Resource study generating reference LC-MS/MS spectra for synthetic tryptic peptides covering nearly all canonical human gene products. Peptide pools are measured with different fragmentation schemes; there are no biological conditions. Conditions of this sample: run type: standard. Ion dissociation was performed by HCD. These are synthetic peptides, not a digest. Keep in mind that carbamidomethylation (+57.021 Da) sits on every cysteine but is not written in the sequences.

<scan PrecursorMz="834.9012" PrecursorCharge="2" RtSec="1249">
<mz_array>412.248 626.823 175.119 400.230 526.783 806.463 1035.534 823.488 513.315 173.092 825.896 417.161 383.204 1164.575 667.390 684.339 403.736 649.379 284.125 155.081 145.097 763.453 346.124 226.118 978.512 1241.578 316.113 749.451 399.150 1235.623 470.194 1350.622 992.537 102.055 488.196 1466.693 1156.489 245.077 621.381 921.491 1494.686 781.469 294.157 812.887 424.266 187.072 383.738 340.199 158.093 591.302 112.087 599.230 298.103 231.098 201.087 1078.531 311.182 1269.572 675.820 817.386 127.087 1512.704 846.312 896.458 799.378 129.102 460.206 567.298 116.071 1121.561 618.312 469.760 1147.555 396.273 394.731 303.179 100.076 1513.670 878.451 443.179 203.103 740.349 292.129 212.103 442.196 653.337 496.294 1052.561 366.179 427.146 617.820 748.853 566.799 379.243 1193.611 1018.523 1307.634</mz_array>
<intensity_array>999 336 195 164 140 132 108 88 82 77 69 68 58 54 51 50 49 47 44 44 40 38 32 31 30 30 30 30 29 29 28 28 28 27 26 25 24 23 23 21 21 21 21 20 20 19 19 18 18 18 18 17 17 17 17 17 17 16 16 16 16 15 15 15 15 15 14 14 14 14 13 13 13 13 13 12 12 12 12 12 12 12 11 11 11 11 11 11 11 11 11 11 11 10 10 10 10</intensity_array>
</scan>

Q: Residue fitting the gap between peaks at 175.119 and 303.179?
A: Spacing 128.060 -> glutamine (Q), residue mass 128.059.

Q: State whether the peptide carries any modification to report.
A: No, nothing to report.

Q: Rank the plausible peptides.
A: ATEDAEGGDGPRLPQR
Assignment confidence: 0.99

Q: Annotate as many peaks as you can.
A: 102.055 immonium E, 112.087 immonium R-NH3, 145.097 a2, 155.081 b2-H2O, 158.093 y1-NH3, 173.092 b2, 175.119 y1, 187.072 internal DA, 201.087 internal AE, 203.103 internal TE-CO, 226.118 internal PQ, 231.098 internal TE, 245.077 internal ED, 284.125 b3-H2O, 298.103 internal EDA-H2O, 303.179 y2, 311.182 internal GPR, 316.113 internal EDA, 346.124 internal TED, 383.204 y3-NH3, 399.150 b4-H2O, 400.230 y3, 417.161 b4, 424.266 internal GPRL, 460.206 a5, 469.760 y8^2, 488.196 b5, 513.315 y4, 526.783 y10^2, 591.302 y11^2, 599.230 b6-H2O, 617.820 y12-H2O^2, 618.312 y12-NH3^2, 626.823 y12^2, 675.820 y13-NH3^2, 684.339 y13^2, 740.349 y14-NH3^2, 748.853 y14^2, 799.378 y15^2, 806.463 y7-NH3, 823.488 y7, 825.896 precursor-H2O^2, 846.312 b9, 921.491 y8-NH3, 978.512 y9-NH3, 1035.534 y10-NH3, 1052.561 y10, 1156.489 b12, 1164.575 y11-NH3, 1235.623 y12-NH3, 1241.578 a13, 1269.572 b13, 1466.693 a15, 1494.686 b15

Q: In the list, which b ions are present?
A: b2, b4, b5, b9, b12, b13 and b15.

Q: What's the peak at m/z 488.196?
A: Identity of m/z 488.196: b5 - the first 5 residues (ATEDA), charge 1+.

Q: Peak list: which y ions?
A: y1, y2, y3, y4, y7, y8, y10, y11, y12, y13, y14 and y15.